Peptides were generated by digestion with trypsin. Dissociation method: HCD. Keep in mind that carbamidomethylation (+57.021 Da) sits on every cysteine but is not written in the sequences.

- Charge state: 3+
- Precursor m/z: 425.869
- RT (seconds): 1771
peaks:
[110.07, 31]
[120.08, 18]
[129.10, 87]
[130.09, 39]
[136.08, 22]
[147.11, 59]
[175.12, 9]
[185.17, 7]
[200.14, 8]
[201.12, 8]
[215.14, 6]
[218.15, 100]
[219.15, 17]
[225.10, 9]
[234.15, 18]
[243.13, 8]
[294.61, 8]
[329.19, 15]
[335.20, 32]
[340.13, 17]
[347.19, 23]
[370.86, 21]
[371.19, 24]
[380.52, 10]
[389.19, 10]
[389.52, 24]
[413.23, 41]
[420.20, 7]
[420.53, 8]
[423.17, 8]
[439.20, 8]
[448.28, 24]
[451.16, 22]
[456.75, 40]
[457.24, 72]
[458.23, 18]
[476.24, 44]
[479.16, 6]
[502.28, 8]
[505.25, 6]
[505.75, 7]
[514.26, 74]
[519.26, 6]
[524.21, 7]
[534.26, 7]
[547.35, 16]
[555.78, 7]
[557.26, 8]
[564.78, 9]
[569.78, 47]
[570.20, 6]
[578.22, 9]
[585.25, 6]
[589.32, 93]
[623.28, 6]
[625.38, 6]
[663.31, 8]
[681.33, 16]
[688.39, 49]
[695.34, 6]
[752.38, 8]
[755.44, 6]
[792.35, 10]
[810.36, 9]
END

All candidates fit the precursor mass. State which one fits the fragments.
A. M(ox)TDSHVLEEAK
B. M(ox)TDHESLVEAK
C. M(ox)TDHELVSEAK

M(ox)TDSHVLEEAK, option A. Looking at matched b and y ions, we get 11 for A, 6 for B and 6 for C.

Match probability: 99%
Fragment annotation: H immonium (110.07) | y1-H2O (129.10) | y1-NH3 (130.09) | y1 (147.11) | y2-H2O (200.14) | y2-NH3 (201.12) | internal-LE-CO (215.14) | y2 (218.15) | internal-SH (225.10) | internal-LE (243.13) | b5^2+ (294.61) | y3-H2O (329.19) | internal-DSH (340.13) | y3 (347.19) | y7^2+ (413.23) | internal-DSHV (439.20) | y8^2+ (456.75) | y4 (476.24) | y9-H2O^2+ (505.25) | y9-H2O^2+ M+1 (505.75) | y9^2+ (514.26) | y10-H2O^2+ (555.78) | y10^2+ (564.78) | b5-H2O (570.20) | y5 (589.32) | b6-CH4SO (623.28) | y6 (688.39)